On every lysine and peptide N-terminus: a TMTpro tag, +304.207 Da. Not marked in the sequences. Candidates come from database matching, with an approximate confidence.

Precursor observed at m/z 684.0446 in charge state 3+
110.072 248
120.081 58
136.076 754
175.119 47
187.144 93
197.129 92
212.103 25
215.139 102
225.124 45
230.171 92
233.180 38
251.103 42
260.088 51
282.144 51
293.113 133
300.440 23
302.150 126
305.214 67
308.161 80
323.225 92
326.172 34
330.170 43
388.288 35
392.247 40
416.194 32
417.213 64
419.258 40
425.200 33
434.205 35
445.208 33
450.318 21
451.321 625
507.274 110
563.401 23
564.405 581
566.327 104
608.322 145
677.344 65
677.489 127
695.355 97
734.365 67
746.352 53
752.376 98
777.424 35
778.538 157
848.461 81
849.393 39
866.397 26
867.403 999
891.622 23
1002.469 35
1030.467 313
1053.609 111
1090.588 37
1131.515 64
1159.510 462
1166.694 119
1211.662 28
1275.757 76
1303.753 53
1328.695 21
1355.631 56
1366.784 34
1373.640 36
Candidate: SDTSGDYEITLLK
Certainty: 0.99
Elemental formula: C78[13C]14H150N16[15N]4O31 | Monoisotopic mass: 2049.1127 Da | Precursor mass error: -0.4 ppm | Precursor neutral mass: 2049.112 Da
Peak labels: imm(Y) = 136.076; int. IT-CO = 187.144; int. IT-H2O = 197.129; int. IT = 215.139; int. SGD = 260.088; int. YE = 293.113; cleaved tag = 305.214; b1 = 392.247; y1 = 451.321; b2 = 507.274; y2 = 564.405; b3 = 608.322; b4-H2O = 677.344; y3 = 677.489; b4 = 695.355; b5-H2O = 734.365; b5 = 752.376; y4 = 778.538; b6-H2O = 849.393; b6 = 867.403; y5 = 891.622; a7 = 1002.469; b7 = 1030.467; a8 = 1131.515; b8 = 1159.510; y7-NH3 = 1166.694; b10-H2O = 1355.631; b10 = 1373.640

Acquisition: The material is from Homo sapiens. Proteins were subjected to digestion with trypsin. The data come from Q Exactive HF-X. The peak lists were processed by MaxQuant, which moves fragments of known charge to their 1+ m/z.